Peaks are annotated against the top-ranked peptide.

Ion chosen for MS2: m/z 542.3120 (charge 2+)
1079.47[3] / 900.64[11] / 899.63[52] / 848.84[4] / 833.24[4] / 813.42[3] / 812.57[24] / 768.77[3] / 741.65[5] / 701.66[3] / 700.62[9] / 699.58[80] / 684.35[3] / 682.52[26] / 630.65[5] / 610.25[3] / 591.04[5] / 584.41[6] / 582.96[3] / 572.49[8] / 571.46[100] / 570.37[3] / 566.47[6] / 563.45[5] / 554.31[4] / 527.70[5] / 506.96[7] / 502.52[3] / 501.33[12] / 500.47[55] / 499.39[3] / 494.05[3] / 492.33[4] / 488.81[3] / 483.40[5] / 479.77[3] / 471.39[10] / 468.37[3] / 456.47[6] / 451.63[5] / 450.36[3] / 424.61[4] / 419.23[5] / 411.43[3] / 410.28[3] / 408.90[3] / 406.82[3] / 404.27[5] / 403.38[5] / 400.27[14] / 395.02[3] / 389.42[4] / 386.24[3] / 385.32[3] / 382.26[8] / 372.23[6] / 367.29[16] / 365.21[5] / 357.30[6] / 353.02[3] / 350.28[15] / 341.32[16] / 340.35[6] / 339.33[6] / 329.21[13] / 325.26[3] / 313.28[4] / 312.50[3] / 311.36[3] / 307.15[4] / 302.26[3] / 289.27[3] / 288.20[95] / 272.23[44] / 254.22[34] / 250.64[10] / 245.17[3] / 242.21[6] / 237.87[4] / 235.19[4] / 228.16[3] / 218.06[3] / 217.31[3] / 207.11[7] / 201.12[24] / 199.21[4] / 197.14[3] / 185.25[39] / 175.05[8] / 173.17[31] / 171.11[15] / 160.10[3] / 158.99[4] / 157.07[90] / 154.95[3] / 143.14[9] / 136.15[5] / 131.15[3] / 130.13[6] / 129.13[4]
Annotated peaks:
175.05,y1+
185.25,b2+
254.22,b3-H2O+
272.23,b3+
288.20,y2+
341.32,y6-H2O++
350.28,y6++
357.30,a4+
367.29,b4-H2O+
403.38,y3+
483.40,y4-NH3+
500.47,y4+
501.33,y4+ isotope
566.47,b6-H2O+
571.46,y5+
572.49,y5+ isotope
584.41,b6+
682.52,y6-NH3+
699.58,y6+
700.62,y6+ isotope
812.57,y7+
813.42,y7+ isotope
899.63,y8+
900.64,y8+ isotope
Proposed peptides:
1) AISLQAPDIR (confidence 0.99)
Modifications: none
Formula: C47H82N14O15
Precursor mass error: +1.0 ppm
Matched intensity: 58%
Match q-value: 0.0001
Residues whose order the peaks leave open: A1-I2

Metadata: The sample was taken from Methylorubrum extorquens PA1. Experimental condition: strain: PA1; material: bacterial cells. Digestion enzyme: trypsin. Measured on Orbitrap Fusion (HCD). Fragment tolerance: 0.5 m/z.